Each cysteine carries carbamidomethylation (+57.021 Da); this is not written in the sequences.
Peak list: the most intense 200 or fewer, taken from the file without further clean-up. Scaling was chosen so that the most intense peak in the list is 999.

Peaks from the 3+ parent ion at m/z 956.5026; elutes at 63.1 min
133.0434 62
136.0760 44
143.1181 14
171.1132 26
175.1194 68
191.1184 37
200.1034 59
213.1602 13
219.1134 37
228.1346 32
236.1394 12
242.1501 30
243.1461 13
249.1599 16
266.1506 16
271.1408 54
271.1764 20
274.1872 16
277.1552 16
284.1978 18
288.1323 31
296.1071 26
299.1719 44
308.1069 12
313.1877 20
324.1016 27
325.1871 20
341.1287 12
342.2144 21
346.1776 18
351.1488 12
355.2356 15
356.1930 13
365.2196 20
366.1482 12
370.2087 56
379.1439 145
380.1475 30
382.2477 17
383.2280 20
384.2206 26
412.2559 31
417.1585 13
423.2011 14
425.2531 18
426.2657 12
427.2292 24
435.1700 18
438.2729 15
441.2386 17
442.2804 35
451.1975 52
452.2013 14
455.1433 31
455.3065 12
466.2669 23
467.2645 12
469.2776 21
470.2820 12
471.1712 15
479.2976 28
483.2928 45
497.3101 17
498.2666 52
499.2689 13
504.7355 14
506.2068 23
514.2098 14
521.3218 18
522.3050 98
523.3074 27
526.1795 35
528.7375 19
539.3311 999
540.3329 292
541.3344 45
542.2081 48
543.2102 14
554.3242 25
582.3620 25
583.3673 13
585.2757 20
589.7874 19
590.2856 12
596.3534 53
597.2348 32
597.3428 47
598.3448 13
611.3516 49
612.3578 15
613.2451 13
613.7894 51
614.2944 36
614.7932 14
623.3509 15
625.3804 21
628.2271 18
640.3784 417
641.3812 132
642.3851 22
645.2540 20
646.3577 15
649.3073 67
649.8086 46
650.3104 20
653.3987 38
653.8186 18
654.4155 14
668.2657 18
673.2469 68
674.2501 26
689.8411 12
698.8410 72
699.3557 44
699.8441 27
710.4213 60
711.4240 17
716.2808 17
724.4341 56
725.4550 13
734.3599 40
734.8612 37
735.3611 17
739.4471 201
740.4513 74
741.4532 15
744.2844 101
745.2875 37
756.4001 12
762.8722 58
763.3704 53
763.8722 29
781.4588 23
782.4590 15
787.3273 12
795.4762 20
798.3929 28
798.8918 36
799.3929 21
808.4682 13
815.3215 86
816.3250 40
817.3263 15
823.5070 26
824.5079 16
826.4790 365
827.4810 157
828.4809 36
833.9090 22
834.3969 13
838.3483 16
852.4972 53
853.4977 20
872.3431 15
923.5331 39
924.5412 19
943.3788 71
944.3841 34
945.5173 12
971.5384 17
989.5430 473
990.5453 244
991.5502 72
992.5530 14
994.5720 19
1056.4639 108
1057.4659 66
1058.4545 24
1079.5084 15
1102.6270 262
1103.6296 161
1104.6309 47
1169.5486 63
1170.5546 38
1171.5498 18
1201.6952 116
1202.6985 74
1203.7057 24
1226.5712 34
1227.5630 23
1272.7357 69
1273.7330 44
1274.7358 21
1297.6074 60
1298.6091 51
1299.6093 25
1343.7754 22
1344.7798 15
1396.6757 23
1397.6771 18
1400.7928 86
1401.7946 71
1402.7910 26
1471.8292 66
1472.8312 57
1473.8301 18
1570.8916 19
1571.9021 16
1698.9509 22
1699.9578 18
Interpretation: AFCYMAAQLLGAVAGAAVLYSVTPPAVR
Estimated confidence: near certain, 99%
Share of listed intensity explained: 74%
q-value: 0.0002
Source protein: Lens fiber major intrinsic protein (MIP, P30301)
Position in protein: 86-113
Organism: Homo sapiens
Precursor neutral mass: 2866.486 Da
Stretches of unproven order: A1-F2, P25-A26
Ions assigned:
- imm(C(cam)), 133.0434
- imm(Y), 136.0760
- internal LG-CO, 143.1181
- internal LG, 171.1132
- y1+, 175.1194
- a2+, 191.1184
- internal AQ, 200.1034
- internal VL, 213.1602
- b2+, 219.1134
- internal GAV, 228.1346
- internal QL, 242.1501
- internal LY-CO, 249.1599
- internal PPA, 266.1506
- internal AAQ, 271.1408
- y2+, 274.1872
- internal LY, 277.1552
- internal LLG, 284.1978
- internal CY-CO, 296.1071
- internal GAVA, 299.1719
- internal FC, 308.1069
- internal AQL, 313.1877
- internal CY, 324.1016
- a3+, 351.1488
- internal QLL, 355.2356
- internal PPAV, 365.2196
- internal YMA, 366.1482
- b3+, 379.1439
- b3+ iso1, 380.1475
- internal QLLG, 412.2559
- y4-NH3+, 425.2531
- y4+, 442.2804
- internal CYM, 455.1433
- internal FCY, 471.1712
- a4+, 514.2098
- y5-NH3+, 522.3050
- y5-NH3+ iso1, 523.3074
- internal CYMA, 526.1795
- y5+, 539.3311
- y5+ iso1, 540.3329
- y5+ iso2, 541.3344
- b4+, 542.2081
- b4+ iso1, 543.2102
- y6-NH3+, 623.3509
- y6+, 640.3784
- y6+ iso1, 641.3812
- y6+ iso2, 642.3851
- a5+, 645.2540
- b5+, 673.2469
- b5+ iso1, 674.2501
- y7+, 739.4471
- y7+ iso1, 740.4513
- y7+ iso2, 741.4532
- b6+, 744.2844
- b6+ iso1, 745.2875
- a7+, 787.3273
- y8-H2O+, 808.4682
- b7+, 815.3215
- b7+ iso1, 816.3250
- b7+ iso2, 817.3263
- y8+, 826.4790
- y8+ iso1, 827.4810
- y8+ iso2, 828.4809
- b8+, 943.3788
- b8+ iso1, 944.3841
- y9-H2O+, 971.5384
- y9+, 989.5430
- y9+ iso1, 990.5453
- y9+ iso2, 991.5502
- y9+ iso3, 992.5530
- b9+, 1056.4639
- b9+ iso1, 1057.4659
- y10+, 1102.6270
- y10+ iso1, 1103.6296
- y10+ iso2, 1104.6309
- b10+, 1169.5486
- b10+ iso1, 1170.5546
- b10+ iso2, 1171.5498
- y11+, 1201.6952
- y11+ iso1, 1202.6985
- y11+ iso2, 1203.7057
- b11+, 1226.5712
- y12+, 1272.7357
- y12+ iso1, 1273.7330
- y12+ iso2, 1274.7358
- b12+, 1297.6074
- b12+ iso1, 1298.6091
- b12+ iso2, 1299.6093
- y13+, 1343.7754
- y13+ iso1, 1344.7798
- b13+, 1396.6757
- b13+ iso1, 1397.6771
- y14+, 1400.7928
- y14+ iso1, 1401.7946
- y14+ iso2, 1402.7910
- y15+, 1471.8292
- y15+ iso1, 1472.8312
- y15+ iso2, 1473.8301
- y16+, 1570.8916
- y16+ iso1, 1571.9021
- y18+, 1698.9509
- y18+ iso1, 1699.9578

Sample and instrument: The origin of the sample is Homo sapiens. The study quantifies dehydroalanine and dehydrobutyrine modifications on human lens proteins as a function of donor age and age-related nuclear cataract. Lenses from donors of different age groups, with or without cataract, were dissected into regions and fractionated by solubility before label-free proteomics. Experimental condition: material: lens fiber cells; extract: urea-insoluble fraction. The protein sample was treated with trypsin for digestion. Fragment spectra were generated by HCD and measured on Q Exactive.